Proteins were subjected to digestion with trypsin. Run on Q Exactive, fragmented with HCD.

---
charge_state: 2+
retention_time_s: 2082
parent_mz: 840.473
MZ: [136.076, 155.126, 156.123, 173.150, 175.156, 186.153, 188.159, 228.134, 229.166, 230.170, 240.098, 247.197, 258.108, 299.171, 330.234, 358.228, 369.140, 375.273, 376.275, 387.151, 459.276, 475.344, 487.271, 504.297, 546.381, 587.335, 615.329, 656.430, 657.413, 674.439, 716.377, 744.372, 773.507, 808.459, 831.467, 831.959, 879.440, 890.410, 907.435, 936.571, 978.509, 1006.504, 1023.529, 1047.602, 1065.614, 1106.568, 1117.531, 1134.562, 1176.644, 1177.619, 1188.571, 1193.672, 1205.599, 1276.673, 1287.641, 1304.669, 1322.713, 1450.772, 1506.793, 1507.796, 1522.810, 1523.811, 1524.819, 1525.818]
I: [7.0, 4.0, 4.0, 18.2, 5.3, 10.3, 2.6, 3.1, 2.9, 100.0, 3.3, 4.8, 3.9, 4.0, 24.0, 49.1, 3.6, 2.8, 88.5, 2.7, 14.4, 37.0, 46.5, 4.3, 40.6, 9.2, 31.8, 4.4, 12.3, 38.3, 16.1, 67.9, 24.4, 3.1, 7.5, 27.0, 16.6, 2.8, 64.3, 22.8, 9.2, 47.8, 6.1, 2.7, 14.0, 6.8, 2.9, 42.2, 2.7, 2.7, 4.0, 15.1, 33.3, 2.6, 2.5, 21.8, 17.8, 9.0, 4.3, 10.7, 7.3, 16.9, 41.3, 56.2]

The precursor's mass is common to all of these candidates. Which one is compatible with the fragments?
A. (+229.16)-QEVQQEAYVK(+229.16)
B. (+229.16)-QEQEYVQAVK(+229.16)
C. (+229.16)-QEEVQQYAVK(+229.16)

Option B.

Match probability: 0.99
What each peak is:
  136.076 imm Y
  228.134 internal-VQ
  230.170 cleaved tag
  240.098 internal-EQ-H2O
  258.108 internal-EQ
  299.171 internal-VQA
  330.234 a1
  358.228 b1
  369.140 internal-EQE-H2O
  376.275 y1
  387.151 internal-EQE
  459.276 a2
  475.344 y2
  487.271 b2
  546.381 y3
  587.335 a3
  615.329 b3
  656.430 y4-H2O
  657.413 y4-NH3
  674.439 y4
  716.377 a4
  744.372 b4
  773.507 y5
  831.467 parent-H2O(2+)
  831.959 parent-NH3(2+)
  879.440 a5
  890.410 b5-NH3
  907.435 b5
  936.571 y6
  978.509 a6
  1006.504 b6
  1047.602 y7-H2O
  1065.614 y7
  1106.568 a7
  1117.531 b7-NH3
  1134.562 b7
  1176.644 y8-NH3
  1188.571 b8-NH3
  1193.672 y8
  1205.599 b8
  1276.673 a9
  1287.641 b9-NH3
  1304.669 b9
  1322.713 y9